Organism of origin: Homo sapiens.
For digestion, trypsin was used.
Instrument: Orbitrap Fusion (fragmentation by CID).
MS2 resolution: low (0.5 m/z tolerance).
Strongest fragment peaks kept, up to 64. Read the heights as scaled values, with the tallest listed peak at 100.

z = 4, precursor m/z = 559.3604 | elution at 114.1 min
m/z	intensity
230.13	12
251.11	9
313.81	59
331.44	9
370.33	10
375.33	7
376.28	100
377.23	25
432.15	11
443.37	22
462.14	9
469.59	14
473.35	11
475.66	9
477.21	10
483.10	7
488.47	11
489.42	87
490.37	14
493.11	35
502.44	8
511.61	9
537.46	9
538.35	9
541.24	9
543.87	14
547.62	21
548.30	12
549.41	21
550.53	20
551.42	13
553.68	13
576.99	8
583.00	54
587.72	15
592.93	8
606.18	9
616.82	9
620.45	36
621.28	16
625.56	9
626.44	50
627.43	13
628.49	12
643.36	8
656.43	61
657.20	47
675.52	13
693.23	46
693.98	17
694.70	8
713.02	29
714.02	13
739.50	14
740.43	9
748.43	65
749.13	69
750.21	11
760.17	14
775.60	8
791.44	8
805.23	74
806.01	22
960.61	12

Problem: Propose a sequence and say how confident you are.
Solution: (+229.16)-K(+229.16)GQIVPTELALHLK(+229.16) [99%]

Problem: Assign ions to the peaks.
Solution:
| m/z | ion |
|---|---|
| 376.28 | y1 |
| 377.23 | y1 isotope |
| 443.37 | b4^2 |
| 489.42 | y2 |
| 490.37 | y2 isotope |
| 493.11 | b5^2 |
| 583.00 | b12^3 or b7-H2O^2 |
| 620.45 | b13^3 |
| 626.44 | y3 |
| 627.43 | y3 isotope |
| 656.43 | b8^2 |
| 675.52 | y10^2 |
| 713.02 | b9^2 |
| 739.50 | y4 |
| 748.43 | b10^2 |
| 805.23 | b11^2 |